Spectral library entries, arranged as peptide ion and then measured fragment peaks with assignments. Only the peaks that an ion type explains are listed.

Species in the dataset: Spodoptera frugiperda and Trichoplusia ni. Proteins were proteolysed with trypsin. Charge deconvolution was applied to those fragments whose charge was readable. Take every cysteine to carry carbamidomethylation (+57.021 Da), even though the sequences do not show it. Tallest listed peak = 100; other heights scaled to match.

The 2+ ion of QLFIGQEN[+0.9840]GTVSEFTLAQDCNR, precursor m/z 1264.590
389.218, 100% [b3]
763.314, 80% [y6]
1340.589, 77% [y11]
120.081, 73% [F immonium]
1597.726, 71% [y14]
449.192, 66% [y3]
242.150, 59% [b2]
1712.754, 51% [y15]
977.444, 43% [y8]
1124.517, 41% [y9]
692.278, 37% [y5]
214.155, 37% [a2]
876.398, 35% [y7]
564.219, 31% [y4]
372.191, 30% [b3-NH3]
233.165, 24% [int LF-CO]
371.208, 23% [b3-H2O]
1841.795, 23% [y16]
175.119, 21% [y1]
1253.555, 20% [y10]
224.139, 20% [b2-H2O]
1540.704, 19% [y13]
299.172, 18% [int IGQ]
261.160, 17% [int LF]
485.278, 16% [b4-NH3]
186.087, 16% [int GQ]
1439.661, 14% [y12]
1694.736, 13% [y15-H2O]
Probability correct: 99%

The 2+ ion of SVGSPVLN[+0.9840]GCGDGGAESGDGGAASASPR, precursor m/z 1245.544
773.389, 100% [y9]
1850.719, 79% [y21]
1346.593, 73% [y16]
1735.692, 63% [y20]
197.128, 62% [int PV]
169.133, 55% [int PV-CO]
1032.469, 54% [y12]
272.172, 43% [y2]
517.272, 38% [y5]
359.203, 34% [y3]
945.438, 30% [y11]
1518.640, 29% [y18]
1161.512, 29% [y13]
425.238, 29% [int PVLN[+0.9840]]
310.212, 25% [int PVL]
588.310, 23% [y6]
1678.676, 22% [y19]
187.108, 21% [b2]
509.272, 21% [b6-H2O]
341.181, 20% [int VGSP]
2159.923, 19% [y24]
159.113, 18% [a2]
1832.707, 18% [y21-H2O]
430.240, 17% [y4]
284.159, 17% [int SPV]
1289.567, 16% [y15]
331.161, 15% [b4]
1232.546, 15% [y14]
622.357, 13% [b7-H2O]
175.119, 13% [y1]
527.283, 12% [b6]
410.203, 11% [b5-H2O]
313.151, 11% [b4-H2O]
716.368, 10% [y8]
385.208, 10% [int VLN[+0.9840]G]
659.347, 10% [y7]
Probability correct: 99%

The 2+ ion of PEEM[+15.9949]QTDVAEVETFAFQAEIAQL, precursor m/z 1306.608
1146.458, 100% [b10]
847.316, 81% [b7]
200.103, 76% [int QA]
120.081, 63% [F immonium]
946.385, 61% [b8]
243.134, 55% [y2-NH3]
242.150, 52% [y2-H2O]
1604.674, 45% [b14-H2O]
1245.533, 38% [b11]
260.160, 35% [y2]
276.134, 34% [int FQ]
1017.413, 29% [b9]
329.146, 28% [int QAE]
503.181, 27% [b4]
631.239, 24% [b5]
314.172, 24% [y3-NH3]
347.172, 23% [int AFQ]
714.276, 23% [b6-H2O]
356.146, 22% [b3]
201.087, 21% [int AE]
732.280, 21% [b6]
183.077, 19% [int AE-H2O]
227.102, 18% [b2]
331.198, 18% [y3]
476.213, 18% [int FQAE]
418.208, 16% [int AFQA]
219.113, 15% [int FA]
783.312, 14% [b7-CH4SO]
313.187, 9% [y3-H2O]
1457.616, 9% [b13-H2O]
249.123, 8% [int TF]
Probability correct: 99%

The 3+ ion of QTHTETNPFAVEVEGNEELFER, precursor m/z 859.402
812.354, 100% [b7]
993.464, 100% [y8]
1122.507, 79% [y9]
909.407, 62% [b8]
1221.573, 55% [y10]
1056.474, 46% [b9]
1028.481, 45% [a9]
175.119, 44% [y1]
1350.617, 34% [y11]
1109.495, 32% [b10-H2O]
229.118, 29% [int VE]
1127.513, 28% [b10]
795.331, 27% [b7-NH3]
201.124, 23% [int VE-CO]
1104.489, 21% [y9-H2O]
794.343, 20% [b7-H2O]
1038.458, 20% [b9-H2O]
451.233, 20% [y3]
693.363, 18% [y5]
1449.691, 17% [y12]
936.442, 16% [y7]
120.081, 16% [F immonium]
304.162, 15% [y2]
892.387, 14% [b8-NH3]
316.166, 14% [int PFA]
1226.573, 14% [b11]
822.397, 12% [y6]
1520.715, 12% [y13]
Probability correct: 99%